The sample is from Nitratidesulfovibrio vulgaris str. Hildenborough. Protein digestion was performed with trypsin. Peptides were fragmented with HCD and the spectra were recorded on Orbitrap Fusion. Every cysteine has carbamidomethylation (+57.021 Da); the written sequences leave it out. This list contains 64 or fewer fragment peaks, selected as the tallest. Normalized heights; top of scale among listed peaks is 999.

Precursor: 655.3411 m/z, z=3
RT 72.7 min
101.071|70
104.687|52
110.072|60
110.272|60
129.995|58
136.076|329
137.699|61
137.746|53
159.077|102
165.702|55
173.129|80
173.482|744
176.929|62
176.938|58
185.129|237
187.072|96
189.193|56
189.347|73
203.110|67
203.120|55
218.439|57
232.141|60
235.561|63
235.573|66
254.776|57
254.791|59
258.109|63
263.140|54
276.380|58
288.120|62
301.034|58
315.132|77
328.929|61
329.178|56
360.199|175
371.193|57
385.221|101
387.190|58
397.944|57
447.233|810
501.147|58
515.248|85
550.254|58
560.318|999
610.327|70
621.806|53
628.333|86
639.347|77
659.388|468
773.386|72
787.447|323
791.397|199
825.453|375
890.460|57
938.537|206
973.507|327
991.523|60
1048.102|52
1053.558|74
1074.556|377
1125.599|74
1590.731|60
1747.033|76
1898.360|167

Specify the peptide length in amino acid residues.
Number of residues: 18.

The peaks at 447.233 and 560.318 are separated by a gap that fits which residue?
The match is leucine or isoleucine (L/I): gap 113.085, residue mass 113.084.

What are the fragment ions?
Q immonium: 101.071
Y immonium: 136.076
internal TG: 159.077
a2+: 173.129
internal DA: 187.072
y2+: 232.141
internal EQ: 258.109
internal YV: 263.140
internal TGE: 288.120
internal DAQ: 315.132
y3+: 360.199
y7-H2O++: 385.221
internal SLDA: 387.190
y4+: 447.233
y5+: 560.318
b6-H2O+: 610.327
b6+: 628.333
y6+: 659.388
b7-H2O+: 773.386
y7+: 787.447
b7+: 791.397
b8+: 890.460
y9+: 973.507
b9+: 991.523
y10+: 1074.556

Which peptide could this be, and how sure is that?
LSLDAQYVTGEQVLSQGR (very high, 99%)

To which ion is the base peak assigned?
Ion y5+ is the peak at m/z 560.318: the last 5 residues (LSQGR), charge 1+.